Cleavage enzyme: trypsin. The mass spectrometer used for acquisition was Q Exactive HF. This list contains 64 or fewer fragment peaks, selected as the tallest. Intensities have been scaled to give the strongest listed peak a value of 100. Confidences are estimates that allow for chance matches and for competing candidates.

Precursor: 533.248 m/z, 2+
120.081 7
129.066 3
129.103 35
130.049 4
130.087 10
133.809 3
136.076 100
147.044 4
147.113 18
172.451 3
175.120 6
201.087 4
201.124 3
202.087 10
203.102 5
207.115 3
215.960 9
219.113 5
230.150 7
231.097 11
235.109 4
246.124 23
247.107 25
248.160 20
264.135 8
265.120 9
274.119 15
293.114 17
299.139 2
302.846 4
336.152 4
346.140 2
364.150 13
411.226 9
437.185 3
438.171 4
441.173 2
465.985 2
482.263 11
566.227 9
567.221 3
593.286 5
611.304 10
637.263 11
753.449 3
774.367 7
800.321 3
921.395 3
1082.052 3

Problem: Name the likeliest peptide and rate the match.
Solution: QYYEAYTK
Certainty: 99%

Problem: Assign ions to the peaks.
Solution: 129.103 y1-H2O, 130.087 y1-NH3, 136.076 immonium Y, 147.113 y1, 201.087 internal EA, 207.115 internal AY-CO, 230.150 y2-H2O, 235.109 internal AY, 247.107 internal YT-H2O, 248.160 y2, 264.135 a2, 265.120 internal YT, 274.119 b2-H2O, 293.114 internal YE, 346.140 internal YEA-H2O, 364.150 internal YEA, 411.226 y3, 437.185 b3-H2O, 482.263 y4, 566.227 b4-H2O, 611.304 y5, 637.263 b5-H2O, 774.367 y6, 800.321 b6-H2O